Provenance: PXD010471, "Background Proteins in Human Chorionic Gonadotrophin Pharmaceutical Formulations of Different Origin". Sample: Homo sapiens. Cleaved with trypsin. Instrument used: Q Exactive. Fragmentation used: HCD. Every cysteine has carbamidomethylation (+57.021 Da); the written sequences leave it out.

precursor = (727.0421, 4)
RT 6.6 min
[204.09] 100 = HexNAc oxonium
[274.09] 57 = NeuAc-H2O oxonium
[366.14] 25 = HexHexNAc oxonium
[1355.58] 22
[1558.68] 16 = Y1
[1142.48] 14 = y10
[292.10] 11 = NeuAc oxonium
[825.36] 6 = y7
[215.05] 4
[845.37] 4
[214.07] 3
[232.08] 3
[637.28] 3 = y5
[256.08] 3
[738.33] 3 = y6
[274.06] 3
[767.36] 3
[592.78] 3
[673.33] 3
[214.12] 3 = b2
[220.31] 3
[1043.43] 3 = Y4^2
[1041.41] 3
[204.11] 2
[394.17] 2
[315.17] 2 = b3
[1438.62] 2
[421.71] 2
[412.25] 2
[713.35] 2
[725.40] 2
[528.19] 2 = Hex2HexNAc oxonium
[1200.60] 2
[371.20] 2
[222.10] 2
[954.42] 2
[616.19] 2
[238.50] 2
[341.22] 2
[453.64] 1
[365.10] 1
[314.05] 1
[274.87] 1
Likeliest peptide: N(+1548.54)VTSESTCCVAK with an M+1 precursor
Chance of being right: 90%
Modified residues: an N-glycan of composition HexNAc3Hex4NeuAc1 on N1; Formula: C111H186N20O65S2; Calculated mass: 2903.1305 Da; Matched intensity: 74%; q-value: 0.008; Protein match: Glycoprotein hormones alpha chain (CGA, P01215); Location: 76-87; Precursor neutral mass: 2904.139 Da (M+1 peak)